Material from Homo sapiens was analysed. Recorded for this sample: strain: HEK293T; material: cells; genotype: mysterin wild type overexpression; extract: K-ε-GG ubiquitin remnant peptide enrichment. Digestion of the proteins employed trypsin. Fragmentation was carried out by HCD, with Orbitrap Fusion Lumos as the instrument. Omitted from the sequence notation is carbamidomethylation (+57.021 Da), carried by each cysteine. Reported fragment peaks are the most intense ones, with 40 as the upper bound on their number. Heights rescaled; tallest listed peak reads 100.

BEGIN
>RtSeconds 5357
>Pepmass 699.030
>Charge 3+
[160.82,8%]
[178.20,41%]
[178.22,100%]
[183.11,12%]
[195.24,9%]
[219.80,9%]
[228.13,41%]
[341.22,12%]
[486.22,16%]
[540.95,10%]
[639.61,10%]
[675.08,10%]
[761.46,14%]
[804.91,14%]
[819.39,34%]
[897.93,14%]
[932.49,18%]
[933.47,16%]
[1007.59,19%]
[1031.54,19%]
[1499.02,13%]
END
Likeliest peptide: LNLFYLANDVIQNCK[+114.0429]R
Match probability: 0.90
Lower-ranked matches: n/a
Calculated monoisotopic mass: 2094.0680 Da
Observed mass: 2094.068 Da
Residues whose order the peaks leave open: L1-N2, F4-D9, V10-I11, Q12-R16
Matched peaks:
228.13 b2
819.39 y5
1031.54 y7
932.49 b8-17
341.22 b3